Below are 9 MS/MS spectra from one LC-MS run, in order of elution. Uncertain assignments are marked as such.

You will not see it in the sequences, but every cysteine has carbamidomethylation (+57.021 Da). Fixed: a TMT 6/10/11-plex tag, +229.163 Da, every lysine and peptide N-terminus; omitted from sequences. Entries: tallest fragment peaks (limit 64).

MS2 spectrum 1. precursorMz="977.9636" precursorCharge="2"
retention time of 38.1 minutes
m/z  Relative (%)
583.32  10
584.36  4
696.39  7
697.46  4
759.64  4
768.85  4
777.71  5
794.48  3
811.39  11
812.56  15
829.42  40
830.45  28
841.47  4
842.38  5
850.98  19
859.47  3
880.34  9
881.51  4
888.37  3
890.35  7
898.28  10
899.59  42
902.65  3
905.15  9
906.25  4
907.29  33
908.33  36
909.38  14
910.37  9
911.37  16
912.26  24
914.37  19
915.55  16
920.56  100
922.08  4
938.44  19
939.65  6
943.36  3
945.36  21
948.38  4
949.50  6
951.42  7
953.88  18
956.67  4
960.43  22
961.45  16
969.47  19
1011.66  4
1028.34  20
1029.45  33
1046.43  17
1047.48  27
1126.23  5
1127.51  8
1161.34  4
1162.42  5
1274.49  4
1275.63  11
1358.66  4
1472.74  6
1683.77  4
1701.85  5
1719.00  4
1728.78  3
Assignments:
| m/z | ion |
|---|---|
| 1046.43 | y9+ |
| 1161.34 | y10+ |
| 1274.49 | y11+ |
| 794.48 | b4+ |
| 841.47 | y7-NH3+ |
| 1028.34 | y9-H2O+ |
| 1029.45 | y9-NH3+ |
| 583.32 | b3-H3PO4+ |
| 696.39 | b4-H3PO4+ |
| 811.39 | b5-H3PO4+ |
| 898.28 | b6-H3PO4+ |
| 584.36 | b3-H3PO4+ 13C |
| 697.46 | b4-H3PO4+ 13C |
Candidate: RNT(ph)IDSTSSFSQFR (prob. 0.20) or RNTIDSTS(ph)SFSQFR (prob. 0.20) or RNTIDSTSSFS(ph)QFR (prob. 0.15) or RNTIDSTSS(ph)FSQFR (prob. 0.15)
Neutral mass: 1953.913 Da

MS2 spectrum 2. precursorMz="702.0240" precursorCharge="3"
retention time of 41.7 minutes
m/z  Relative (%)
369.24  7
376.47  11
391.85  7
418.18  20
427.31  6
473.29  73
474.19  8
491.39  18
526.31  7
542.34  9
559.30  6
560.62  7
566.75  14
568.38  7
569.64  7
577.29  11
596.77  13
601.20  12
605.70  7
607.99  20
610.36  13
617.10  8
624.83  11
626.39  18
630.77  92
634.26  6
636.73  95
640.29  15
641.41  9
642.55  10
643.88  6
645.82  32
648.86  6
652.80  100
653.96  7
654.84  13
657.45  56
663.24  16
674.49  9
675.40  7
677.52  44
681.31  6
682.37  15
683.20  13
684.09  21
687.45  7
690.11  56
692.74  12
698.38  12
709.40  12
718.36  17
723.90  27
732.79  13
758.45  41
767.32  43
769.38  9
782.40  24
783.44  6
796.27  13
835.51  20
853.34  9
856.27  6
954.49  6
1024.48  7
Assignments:
| m/z | ion |
|---|---|
| 376.47 | y1+ |
| 473.29 | y2+ |
| 640.29 | y3+ |
| 796.27 | y5+ |
| 954.49 | y7+ |
| 626.39 | y10++ |
| 853.34 | b6+ |
| 654.84 | b11++ |
| 732.79 | b13++ |
| 542.34 | y3-H3PO4+ |
| 698.38 | y5-H3PO4+ |
| 769.38 | y6-H3PO4+ |
| 526.31 | b3-H3PO4+ |
| 610.36 | b10-H2O++ |
| 605.70 | b11-H3PO4++ |
| 645.82 | b11-H2O++ |
| 634.26 | b12-H3PO4++ |
| 674.49 | b12-H2O++ |
| 723.90 | b13-H2O++ |
| 767.32 | b14-H3PO4++ |
| 474.19 | y2+ 13C |
Candidate: RAS(ph)AGTPSLSAGVS(ph)PK (prob. 0.55) or RASAGT(ph)PSLSAGVS(ph)PK (prob. 0.45)
Source protein: Histone-lysine N-methyltransferase, H3 lysine-79 specific (DOT1L, Q8TEK3); Residues: 1091-1106; Neutral mass: 2103.050 Da

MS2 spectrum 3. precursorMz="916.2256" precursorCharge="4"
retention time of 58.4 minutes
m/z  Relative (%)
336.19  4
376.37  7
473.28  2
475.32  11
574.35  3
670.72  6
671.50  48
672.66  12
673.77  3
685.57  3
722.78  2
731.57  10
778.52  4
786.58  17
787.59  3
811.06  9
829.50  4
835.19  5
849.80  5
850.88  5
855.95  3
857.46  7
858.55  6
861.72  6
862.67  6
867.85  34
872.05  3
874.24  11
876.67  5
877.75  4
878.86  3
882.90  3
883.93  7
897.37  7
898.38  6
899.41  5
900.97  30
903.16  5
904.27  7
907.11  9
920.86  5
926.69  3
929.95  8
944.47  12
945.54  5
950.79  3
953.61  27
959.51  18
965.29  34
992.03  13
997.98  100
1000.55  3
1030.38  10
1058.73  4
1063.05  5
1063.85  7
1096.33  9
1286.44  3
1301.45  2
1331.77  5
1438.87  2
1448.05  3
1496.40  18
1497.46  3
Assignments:
| m/z | ion |
|---|---|
| 376.37 | y1+ |
| 475.32 | y2+ |
| 574.35 | y3+ |
| 671.50 | y4+ |
| 336.19 | y4++ |
| 786.58 | y5+ |
| 857.46 | y6+ |
| 944.47 | y7+ |
| 1000.55 | y17++ |
| 811.06 | b15+++ |
| 907.11 | b18+++ |
| 1438.87 | b20++ |
| 959.51 | b20+++ |
| 1496.40 | b21++ |
| 997.98 | b21+++ |
| 1030.38 | b22+++ |
| 867.85 | b17-H2O+++ |
| 900.97 | b18-H2O+++ |
| 929.95 | b19-H2O+++ |
| 965.29 | b21-H3PO4+++ |
| 874.24 | b18-H3PO4+++ or b17+++ |
| 672.66 | y4+ 13C |
| 787.59 | y5+ 13C |
| 945.54 | y7+ 13C |
Candidate: EKEEETKTSNGDLS(ph)DSTVSADPVVK (prob. 0.20) or EKEEETKTS(ph)NGDLSDSTVSADPVVK (prob. 0.20) or EKEEETKT(ph)SNGDLSDSTVSADPVVK (prob. 0.15) or EKEEET(ph)KTSNGDLSDSTVSADPVVK (prob. 0.15)
Neutral mass: 3660.873 Da

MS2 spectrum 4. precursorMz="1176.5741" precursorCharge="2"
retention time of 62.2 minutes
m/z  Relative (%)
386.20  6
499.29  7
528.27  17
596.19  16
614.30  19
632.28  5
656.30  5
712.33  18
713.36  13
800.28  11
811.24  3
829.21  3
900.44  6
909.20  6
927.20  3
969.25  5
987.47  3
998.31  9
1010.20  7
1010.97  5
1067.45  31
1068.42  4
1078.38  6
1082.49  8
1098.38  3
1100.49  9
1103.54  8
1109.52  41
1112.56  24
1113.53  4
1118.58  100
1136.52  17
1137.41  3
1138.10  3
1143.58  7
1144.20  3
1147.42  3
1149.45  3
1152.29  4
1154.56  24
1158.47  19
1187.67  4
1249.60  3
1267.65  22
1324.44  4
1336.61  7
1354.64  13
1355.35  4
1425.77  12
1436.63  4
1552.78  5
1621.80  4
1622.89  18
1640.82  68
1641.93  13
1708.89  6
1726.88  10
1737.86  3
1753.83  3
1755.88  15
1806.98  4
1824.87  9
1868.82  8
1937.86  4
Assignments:
| m/z | ion |
|---|---|
| 528.27 | y6+ |
| 656.30 | y8+ |
| 713.36 | y9+ |
| 800.28 | y10+ |
| 1067.45 | y13+ |
| 1154.56 | y14+ |
| 1267.65 | y15+ |
| 1354.64 | y16+ |
| 1425.77 | y17+ |
| 1640.82 | y19+ |
| 1755.88 | y20+ |
| 1868.82 | y21+ |
| 712.33 | b4+ |
| 998.31 | b7+ |
| 1552.78 | b13+ |
| 1753.83 | b16+ |
| 1824.87 | b17+ |
| 1136.52 | y14-H2O+ |
| 1249.60 | y15-H2O+ |
| 1336.61 | y16-H2O+ |
| 1622.89 | y19-H2O+ |
| 1737.86 | y20-H2O+ |
| 1937.86 | y22-H3PO4+ |
| 386.20 | b2-H3PO4+ |
| 499.29 | b3-H3PO4+ |
| 614.30 | b4-H3PO4+ |
| 900.44 | b7-H3PO4+ |
| 987.47 | b8-H3PO4+ |
| 1100.49 | b9-H3PO4+ |
| 1187.67 | b10-H3PO4+ |
| 1324.44 | b11-H2O+ |
| 1621.80 | b14-H2O+ |
| 1726.88 | b17-H3PO4+ |
| 1137.41 | y14-H2O+ 13C |
| 1641.93 | y19+ 13C |
Candidate: SS(ph)IDSQASLSGPLSGGAPGAGAR (prob. 0.75) or S(ph)SIDSQASLSGPLSGGAPGAGAR (prob. 0.25)
Source protein: Coiled-coil domain-containing protein 85C (CCDC85C, A6NKD9); Residues: 178-200; Neutral mass: 2351.134 Da

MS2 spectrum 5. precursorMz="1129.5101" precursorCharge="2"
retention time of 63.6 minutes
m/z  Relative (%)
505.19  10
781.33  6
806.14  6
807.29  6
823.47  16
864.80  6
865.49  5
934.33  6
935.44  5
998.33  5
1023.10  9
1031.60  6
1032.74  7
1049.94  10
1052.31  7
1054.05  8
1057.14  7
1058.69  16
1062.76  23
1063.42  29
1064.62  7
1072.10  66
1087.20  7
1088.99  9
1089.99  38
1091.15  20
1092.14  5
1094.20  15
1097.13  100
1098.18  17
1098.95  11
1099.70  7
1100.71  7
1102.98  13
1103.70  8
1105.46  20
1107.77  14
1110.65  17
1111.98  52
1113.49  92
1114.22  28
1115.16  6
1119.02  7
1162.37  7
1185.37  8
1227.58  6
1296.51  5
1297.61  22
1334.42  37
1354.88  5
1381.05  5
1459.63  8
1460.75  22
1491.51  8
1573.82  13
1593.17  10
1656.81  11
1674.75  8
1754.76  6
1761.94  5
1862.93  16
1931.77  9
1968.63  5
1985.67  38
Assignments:
| m/z | ion |
|---|---|
| 505.19 | y4+ |
| 806.14 | y7+ |
| 1296.51 | y11+ |
| 1459.63 | y12+ |
| 1063.42 | y9-H2O+ |
| 1656.81 | y14-NH3+ |
| 781.33 | b5-H2O+ |
| 1031.60 | b7-H2O+ |
| 1354.88 | b10-H3PO4+ |
| 1064.62 | y9-H2O+ 13C |
Candidate: S(ph)TSTLYSQFQTAESENR (prob. 0.45) or STS(ph)TLYSQFQTAESENR (prob. 0.25) or ST(ph)STLYSQFQTAESENR (prob. 0.15) or STST(ph)LYSQFQTAESENR (prob. 0.05)
Source protein: Myotubularin-related protein 5 (SBF1, O95248); Residues: 1747-1763; Neutral mass: 2257.006 Da

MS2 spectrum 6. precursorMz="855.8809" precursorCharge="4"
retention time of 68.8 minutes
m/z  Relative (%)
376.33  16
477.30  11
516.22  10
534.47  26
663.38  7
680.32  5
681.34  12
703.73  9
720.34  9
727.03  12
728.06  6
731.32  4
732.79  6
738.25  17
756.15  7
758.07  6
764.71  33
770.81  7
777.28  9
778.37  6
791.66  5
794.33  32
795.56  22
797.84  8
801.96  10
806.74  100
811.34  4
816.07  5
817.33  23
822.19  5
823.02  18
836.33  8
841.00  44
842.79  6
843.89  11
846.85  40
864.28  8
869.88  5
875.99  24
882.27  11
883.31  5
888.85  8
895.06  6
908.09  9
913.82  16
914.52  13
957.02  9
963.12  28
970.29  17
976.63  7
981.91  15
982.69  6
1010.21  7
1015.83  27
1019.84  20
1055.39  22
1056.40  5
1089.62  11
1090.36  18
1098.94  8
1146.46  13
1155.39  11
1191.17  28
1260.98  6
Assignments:
| m/z | ion |
|---|---|
| 376.33 | y1+ |
| 477.30 | y2+ |
| 534.47 | y3+ |
| 681.34 | y4+ |
| 970.29 | b15++ |
| 1019.84 | b16++ |
| 1055.39 | b17++ |
| 1098.94 | b18++ |
| 1191.17 | b20++ |
| 663.38 | y4-H2O+ |
Candidate: DS(ph)QDASAEQSDHDDEVASLASASGGFGTK (prob. 0.60) or DSQDAS(ph)AEQSDHDDEVASLASASGGFGTK (prob. 0.30) or DSQDASAEQS(ph)DHDDEVASLASASGGFGTK (prob. 0.05)
Source protein: Enhancer of mRNA-decapping protein 4 (EDC4, Q6P2E9); Residues: 870-898; Neutral mass: 3419.494 Da

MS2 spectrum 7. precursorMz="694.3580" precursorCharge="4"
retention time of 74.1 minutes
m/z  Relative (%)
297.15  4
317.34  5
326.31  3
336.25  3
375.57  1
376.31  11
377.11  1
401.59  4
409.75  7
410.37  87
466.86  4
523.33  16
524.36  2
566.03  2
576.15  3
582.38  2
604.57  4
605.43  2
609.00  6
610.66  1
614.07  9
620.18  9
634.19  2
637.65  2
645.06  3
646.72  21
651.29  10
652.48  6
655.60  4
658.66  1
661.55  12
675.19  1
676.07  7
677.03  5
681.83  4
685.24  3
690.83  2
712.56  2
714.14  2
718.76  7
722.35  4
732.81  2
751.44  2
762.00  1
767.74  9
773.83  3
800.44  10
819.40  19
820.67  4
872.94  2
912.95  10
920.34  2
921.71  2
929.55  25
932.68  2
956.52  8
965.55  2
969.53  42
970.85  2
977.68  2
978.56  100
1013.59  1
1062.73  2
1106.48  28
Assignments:
| m/z | ion |
|---|---|
| 376.31 | y1+ |
| 523.33 | y2+ |
| 651.29 | y3+ |
| 326.31 | y3++ |
| 722.35 | y4+ |
| 819.40 | y5+ |
| 410.37 | y5++ |
| 466.86 | y6++ |
| 978.56 | b16++ |
| 1062.73 | b18++ |
| 773.83 | b13-H3PO4++ |
| 872.94 | b15-H3PO4++ |
| 912.95 | b15-H2O++ |
| 929.55 | b16-H3PO4++ |
| 969.53 | b16-H2O++ |
| 646.72 | b10-H2O++ or b10-NH3++ |
| 377.11 | y1+ 13C |
| 524.36 | y2+ 13C |
| 652.48 | y3+ 13C |
Candidate: EASRPPEEPSAPS(ph)PTLPAQFK (prob. 0.50) or EASRPPEEPS(ph)APSPTLPAQFK (prob. 0.30) or EAS(ph)RPPEEPSAPSPTLPAQFK (prob. 0.10)
Source protein: Negative elongation factor A (NELFA, Q9H3P2); Residues: 351-371; Neutral mass: 2773.403 Da

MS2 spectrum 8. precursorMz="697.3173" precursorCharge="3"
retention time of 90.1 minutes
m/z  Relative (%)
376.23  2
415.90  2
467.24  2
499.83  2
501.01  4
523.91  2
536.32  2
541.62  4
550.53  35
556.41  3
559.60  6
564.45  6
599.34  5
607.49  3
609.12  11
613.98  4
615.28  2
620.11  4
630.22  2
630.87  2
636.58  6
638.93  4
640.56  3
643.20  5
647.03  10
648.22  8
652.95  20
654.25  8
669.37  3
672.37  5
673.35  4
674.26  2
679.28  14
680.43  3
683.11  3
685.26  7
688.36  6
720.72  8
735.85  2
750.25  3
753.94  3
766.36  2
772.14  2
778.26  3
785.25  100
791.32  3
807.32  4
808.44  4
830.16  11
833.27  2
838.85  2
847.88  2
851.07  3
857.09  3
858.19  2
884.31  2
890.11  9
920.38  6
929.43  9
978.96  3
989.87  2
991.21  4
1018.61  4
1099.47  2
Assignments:
| m/z | ion |
|---|---|
| 807.32 | y6+ |
| 991.21 | y8+ |
| 1099.47 | b8+ |
| 550.53 | b8++ |
| 929.43 | b14++ |
Candidate: ILDQMPATPSS(ph)PM(ox)YVD (prob. 0.75) or ILDQMPATPS(ph)SPM(ox)YVD (prob. 0.05) or ILDQMPATPSSPM(ox)Y(ph)VD (prob. 0.05)
Source protein: Dual specificity mitogen-activated protein kinase kinase 4 (MAP2K4, P45985); Residues: 384-399; Neutral mass: 2088.930 Da

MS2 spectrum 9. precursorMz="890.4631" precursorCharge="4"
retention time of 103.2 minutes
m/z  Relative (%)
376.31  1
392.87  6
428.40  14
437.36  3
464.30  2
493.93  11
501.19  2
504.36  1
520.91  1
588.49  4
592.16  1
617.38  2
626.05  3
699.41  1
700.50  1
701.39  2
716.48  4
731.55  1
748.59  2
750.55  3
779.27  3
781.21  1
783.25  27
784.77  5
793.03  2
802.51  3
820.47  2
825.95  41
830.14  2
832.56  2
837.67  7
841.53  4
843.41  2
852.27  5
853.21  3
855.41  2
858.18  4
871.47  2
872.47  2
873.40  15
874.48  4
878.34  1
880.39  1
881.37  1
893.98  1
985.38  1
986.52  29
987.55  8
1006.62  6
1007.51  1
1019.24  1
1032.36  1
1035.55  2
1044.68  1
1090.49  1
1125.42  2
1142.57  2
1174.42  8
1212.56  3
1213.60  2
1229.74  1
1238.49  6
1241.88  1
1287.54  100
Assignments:
| m/z | ion |
|---|---|
| 626.05 | y9++ |
| 716.48 | y10++ |
| 1006.62 | y15++ |
| 783.25 | y18+++ |
| 1287.54 | y20++ |
| 802.51 | b6+ |
| 873.40 | b7+ |
| 986.52 | b8+ |
| 493.93 | b8++ |
| 1212.56 | b10+ |
| 855.41 | b7-H2O+ |
| 428.40 | b7-H2O++ |
| 825.95 | y20-H3PO4+++ or y19+++ |
| 874.48 | b7+ 13C |
| 987.55 | b8+ 13C |
| 1213.60 | b10+ 13C |
Candidate: AAESLTAIPEPAS(ph)PQLLET(ph)PIHASQIQK (prob. 0.95)
Bond coverage: 7 of 27; Source protein: Mediator of DNA damage checkpoint protein 1 (MDC1, Q14676); Residues: 1763-1790; Neutral mass: 3557.823 Da

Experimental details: The origin of the sample is Homo sapiens. Recorded for this sample: strain: HEK293T; material: cells; extract: phosphopeptide enrichment (Fe-NTA); fraction: 5. The peptides come from proteins digested with trypsin. Instrument and fragmentation method: Orbitrap Fusion Lumos, CID. The fragment scans are low resolution (about ±0.5 m/z).